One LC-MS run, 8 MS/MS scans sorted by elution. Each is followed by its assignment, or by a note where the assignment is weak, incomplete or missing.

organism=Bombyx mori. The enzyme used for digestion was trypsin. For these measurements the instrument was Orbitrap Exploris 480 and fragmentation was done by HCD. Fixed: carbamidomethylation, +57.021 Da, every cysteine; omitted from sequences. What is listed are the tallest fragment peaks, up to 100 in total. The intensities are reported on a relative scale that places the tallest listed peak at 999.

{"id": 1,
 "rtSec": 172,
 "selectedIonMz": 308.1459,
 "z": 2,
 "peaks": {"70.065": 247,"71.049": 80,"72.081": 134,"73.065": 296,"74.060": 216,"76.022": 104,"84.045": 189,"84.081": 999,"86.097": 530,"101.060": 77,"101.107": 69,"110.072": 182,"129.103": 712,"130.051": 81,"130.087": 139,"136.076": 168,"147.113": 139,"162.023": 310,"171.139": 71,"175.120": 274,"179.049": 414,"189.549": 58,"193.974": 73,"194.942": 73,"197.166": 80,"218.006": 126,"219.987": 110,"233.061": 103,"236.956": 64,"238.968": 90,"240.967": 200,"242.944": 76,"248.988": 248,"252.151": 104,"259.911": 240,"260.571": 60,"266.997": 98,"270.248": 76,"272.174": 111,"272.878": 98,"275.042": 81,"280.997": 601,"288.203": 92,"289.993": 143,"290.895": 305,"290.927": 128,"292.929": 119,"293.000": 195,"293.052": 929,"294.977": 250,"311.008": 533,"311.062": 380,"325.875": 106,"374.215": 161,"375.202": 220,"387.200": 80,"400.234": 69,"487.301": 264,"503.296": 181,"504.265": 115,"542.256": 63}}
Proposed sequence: unassigned

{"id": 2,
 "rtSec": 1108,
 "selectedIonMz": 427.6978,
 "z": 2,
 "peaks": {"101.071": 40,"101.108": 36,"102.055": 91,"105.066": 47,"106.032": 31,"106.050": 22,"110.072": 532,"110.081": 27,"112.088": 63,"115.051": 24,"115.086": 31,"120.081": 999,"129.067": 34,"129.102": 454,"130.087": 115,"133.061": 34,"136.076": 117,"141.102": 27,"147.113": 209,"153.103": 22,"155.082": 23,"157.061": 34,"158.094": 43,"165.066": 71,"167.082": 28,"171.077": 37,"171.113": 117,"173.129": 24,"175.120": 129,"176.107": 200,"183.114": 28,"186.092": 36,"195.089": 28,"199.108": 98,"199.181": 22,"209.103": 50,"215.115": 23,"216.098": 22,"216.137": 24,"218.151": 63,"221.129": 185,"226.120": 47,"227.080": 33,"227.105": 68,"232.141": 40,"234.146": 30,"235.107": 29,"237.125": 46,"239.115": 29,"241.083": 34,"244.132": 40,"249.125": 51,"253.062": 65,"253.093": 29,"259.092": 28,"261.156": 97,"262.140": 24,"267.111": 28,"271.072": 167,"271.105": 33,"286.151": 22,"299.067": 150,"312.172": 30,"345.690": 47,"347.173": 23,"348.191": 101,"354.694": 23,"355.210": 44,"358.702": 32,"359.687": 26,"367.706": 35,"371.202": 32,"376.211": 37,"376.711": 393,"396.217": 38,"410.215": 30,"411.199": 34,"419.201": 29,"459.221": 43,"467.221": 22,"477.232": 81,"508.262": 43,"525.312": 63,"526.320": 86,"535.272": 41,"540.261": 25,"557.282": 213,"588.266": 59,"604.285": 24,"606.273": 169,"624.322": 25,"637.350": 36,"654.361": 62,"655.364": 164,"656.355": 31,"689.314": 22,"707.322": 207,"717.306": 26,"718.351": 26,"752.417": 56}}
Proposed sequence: FTEESNK
Assignment confidence: 98%
Assigned peaks:
- 101.11: immonium K
- 102.06: immonium E
- 120.08: immonium F
- 129.10: y1-H2O
- 130.09: y1-NH3
- 147.11: y1
- 221.13: a2
- 244.13: y2-NH3
- 249.13: b2
- 261.16: y2
- 348.19: y3
- 459.22: y4-H2O
- 477.23: y4
- 588.27: y5-H2O
- 606.27: y5
- 689.31: y6-H2O
- 707.32: y6

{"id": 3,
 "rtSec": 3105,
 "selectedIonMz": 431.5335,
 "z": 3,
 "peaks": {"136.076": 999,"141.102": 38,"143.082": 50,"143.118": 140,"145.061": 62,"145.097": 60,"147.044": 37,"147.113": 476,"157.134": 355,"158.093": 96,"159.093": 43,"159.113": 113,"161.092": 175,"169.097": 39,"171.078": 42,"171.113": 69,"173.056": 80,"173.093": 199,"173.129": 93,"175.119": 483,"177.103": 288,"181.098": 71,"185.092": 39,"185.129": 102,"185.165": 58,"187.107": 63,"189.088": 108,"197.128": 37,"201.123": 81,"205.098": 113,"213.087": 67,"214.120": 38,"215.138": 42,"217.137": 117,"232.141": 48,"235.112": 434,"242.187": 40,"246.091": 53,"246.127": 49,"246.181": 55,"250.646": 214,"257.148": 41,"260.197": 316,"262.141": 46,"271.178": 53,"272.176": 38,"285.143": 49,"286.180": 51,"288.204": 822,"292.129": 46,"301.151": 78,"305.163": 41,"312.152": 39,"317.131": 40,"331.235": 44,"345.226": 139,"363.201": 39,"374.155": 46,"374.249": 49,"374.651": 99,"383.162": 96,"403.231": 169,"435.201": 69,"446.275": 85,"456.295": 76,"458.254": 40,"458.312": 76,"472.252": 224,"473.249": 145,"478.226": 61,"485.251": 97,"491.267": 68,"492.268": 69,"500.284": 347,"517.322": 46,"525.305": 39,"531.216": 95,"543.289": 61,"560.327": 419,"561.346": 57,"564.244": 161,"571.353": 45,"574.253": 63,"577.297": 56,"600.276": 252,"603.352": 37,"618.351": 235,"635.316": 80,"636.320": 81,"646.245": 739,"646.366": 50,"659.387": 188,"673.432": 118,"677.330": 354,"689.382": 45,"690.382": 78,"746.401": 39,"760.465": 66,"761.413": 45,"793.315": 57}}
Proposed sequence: SGRDDDFPDIR
Assignment confidence: 95%
Assigned peaks:
- 145.06: b2
- 158.09: y1-NH3
- 175.12: y1
- 250.65: y4 2+
- 271.18: y2-NH3
- 288.20: y2
- 403.23: y3
- 500.28: y4
- 531.22: b5
- 646.25: b6
- 793.32: b7

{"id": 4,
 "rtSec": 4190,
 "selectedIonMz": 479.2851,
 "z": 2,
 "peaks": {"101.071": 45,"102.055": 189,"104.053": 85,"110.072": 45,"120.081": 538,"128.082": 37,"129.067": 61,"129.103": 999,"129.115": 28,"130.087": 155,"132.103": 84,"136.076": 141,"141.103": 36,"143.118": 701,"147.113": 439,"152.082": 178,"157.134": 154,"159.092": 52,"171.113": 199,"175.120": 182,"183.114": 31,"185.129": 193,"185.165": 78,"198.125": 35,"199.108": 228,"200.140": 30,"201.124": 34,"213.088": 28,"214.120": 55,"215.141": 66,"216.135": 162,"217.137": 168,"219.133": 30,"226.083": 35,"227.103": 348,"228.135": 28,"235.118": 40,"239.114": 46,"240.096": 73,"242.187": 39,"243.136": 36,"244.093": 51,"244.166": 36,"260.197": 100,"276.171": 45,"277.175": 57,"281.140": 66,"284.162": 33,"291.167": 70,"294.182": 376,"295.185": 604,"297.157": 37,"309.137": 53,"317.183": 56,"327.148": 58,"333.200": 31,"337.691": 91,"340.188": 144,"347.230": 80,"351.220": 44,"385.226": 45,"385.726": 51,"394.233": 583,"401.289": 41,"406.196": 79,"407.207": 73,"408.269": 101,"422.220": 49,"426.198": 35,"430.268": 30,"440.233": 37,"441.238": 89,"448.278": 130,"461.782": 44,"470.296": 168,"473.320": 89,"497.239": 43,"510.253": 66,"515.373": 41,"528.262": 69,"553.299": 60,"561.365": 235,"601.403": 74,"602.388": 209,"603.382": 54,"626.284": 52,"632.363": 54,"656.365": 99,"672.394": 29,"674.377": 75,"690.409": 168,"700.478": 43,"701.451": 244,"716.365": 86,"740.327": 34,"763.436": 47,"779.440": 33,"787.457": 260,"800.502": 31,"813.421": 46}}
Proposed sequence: AVPELTSKL
Assignment confidence: 98%
Assigned peaks:
- 102.06: immonium E
- 132.10: y1
- 143.12: a2
- 171.11: b2
- 242.19: y2-H2O
- 260.20: y2
- 317.18: internal-TSK
- 340.19: internal-PEL
- 347.23: y3
- 385.23: y7-H2O 2+
- 394.23: y7 2+
- 430.27: y4-H2O
- 441.24: internal-PELT
- 448.28: y4
- 561.37: y5
- 656.37: internal-PELTSK
- 672.39: y6-H2O
- 690.41: y6
- 787.46: y7

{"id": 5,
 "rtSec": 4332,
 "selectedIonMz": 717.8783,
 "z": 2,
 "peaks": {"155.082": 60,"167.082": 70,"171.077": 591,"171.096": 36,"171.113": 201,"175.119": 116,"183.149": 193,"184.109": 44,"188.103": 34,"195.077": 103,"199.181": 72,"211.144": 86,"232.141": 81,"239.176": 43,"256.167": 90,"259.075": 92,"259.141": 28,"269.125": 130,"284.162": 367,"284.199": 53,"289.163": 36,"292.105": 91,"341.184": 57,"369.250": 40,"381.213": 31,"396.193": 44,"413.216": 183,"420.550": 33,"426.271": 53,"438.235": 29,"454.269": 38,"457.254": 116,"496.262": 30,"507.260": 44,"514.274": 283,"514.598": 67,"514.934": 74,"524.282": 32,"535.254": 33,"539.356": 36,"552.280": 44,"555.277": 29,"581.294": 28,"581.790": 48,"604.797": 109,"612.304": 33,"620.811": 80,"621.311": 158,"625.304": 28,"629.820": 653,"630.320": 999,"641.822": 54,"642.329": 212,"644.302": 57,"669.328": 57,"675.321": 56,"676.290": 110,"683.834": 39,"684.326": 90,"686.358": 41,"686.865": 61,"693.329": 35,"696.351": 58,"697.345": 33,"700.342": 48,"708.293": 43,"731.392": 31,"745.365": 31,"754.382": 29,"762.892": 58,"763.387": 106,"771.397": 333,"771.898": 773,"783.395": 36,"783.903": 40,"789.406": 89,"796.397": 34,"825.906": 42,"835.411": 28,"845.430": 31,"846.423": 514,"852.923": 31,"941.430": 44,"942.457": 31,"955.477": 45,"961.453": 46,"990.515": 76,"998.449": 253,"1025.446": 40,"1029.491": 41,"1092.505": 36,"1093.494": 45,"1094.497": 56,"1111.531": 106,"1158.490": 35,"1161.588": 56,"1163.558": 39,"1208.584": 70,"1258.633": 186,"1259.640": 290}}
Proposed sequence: LLPLGGAEETSGYK
Assignment confidence: 75%
Close rivals: other - 25%
Assigned peaks:
- 199.18: a2
- 555.28: y5
- 604.80: y12 2+
- 684.33: y6
- 941.43: y9
- 998.45: y10
- 1094.50: y11-NH3
- 1111.53: y11
- 1208.58: y12

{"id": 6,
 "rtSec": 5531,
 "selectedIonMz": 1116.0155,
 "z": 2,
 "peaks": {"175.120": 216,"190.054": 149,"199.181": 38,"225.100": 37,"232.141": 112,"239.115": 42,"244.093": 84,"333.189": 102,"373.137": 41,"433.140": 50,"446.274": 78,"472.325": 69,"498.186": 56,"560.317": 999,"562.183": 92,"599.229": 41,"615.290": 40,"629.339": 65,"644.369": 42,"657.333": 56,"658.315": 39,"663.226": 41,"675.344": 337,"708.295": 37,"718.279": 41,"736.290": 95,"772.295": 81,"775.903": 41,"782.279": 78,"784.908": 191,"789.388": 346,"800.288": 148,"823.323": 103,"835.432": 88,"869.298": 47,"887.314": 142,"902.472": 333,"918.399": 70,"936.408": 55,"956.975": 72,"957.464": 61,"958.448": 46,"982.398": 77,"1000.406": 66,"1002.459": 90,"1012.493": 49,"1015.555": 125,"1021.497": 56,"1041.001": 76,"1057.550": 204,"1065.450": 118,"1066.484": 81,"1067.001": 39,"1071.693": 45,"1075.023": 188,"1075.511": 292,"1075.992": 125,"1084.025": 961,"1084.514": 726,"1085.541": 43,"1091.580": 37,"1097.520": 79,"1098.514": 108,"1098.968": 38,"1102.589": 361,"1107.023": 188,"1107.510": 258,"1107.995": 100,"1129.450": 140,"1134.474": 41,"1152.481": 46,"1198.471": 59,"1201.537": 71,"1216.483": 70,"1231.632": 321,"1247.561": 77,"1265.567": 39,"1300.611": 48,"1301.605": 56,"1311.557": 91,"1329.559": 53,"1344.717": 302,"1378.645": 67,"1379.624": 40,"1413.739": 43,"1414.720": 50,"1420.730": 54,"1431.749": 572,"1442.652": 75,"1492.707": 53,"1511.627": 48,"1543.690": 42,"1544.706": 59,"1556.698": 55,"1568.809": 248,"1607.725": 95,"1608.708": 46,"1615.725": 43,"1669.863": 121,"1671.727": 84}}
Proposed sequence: no peptide assigned

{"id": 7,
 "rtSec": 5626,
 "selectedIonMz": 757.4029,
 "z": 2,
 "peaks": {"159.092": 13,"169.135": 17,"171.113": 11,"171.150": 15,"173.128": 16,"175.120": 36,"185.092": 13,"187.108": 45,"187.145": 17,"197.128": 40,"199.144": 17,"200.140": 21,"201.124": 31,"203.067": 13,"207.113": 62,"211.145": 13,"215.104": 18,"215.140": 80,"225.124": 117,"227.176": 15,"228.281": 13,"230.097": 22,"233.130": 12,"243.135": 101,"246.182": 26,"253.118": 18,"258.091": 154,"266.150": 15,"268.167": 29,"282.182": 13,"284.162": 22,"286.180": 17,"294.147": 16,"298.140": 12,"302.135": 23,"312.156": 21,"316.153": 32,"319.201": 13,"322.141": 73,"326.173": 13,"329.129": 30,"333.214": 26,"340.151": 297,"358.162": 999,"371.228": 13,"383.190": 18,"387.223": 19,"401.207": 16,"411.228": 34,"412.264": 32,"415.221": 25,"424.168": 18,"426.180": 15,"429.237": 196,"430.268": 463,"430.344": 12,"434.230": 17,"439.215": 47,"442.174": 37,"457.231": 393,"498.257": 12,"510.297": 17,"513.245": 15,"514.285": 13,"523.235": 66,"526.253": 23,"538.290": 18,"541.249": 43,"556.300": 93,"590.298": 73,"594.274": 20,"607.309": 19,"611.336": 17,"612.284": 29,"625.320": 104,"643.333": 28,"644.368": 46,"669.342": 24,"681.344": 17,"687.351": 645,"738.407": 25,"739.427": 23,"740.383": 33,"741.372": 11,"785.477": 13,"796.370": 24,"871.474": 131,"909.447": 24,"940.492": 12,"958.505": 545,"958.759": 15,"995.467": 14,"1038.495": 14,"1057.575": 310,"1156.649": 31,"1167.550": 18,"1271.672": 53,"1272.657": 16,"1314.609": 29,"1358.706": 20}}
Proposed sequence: no confident match

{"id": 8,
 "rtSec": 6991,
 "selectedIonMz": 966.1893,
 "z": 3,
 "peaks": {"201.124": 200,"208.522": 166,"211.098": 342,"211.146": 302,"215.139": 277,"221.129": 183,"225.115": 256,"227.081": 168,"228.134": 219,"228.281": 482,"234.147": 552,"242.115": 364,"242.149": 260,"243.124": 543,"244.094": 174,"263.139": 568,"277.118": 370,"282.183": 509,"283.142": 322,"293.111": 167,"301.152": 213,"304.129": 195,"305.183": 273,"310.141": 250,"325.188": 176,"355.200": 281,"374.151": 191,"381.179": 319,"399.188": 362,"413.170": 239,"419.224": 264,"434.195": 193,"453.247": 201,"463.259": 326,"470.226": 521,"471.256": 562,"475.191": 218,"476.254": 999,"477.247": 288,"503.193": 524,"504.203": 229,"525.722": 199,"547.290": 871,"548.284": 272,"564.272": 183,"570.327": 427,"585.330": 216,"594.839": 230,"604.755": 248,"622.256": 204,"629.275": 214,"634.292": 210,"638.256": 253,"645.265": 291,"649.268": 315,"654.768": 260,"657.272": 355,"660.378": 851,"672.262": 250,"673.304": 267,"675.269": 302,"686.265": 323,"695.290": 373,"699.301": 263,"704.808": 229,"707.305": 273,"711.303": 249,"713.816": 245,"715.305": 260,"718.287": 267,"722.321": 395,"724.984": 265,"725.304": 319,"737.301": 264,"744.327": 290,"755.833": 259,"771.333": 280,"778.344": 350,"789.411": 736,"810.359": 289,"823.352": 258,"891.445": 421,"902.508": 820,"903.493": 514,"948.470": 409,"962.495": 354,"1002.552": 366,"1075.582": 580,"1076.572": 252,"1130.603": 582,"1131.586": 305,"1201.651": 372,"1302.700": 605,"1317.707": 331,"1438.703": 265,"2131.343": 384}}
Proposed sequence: unidentified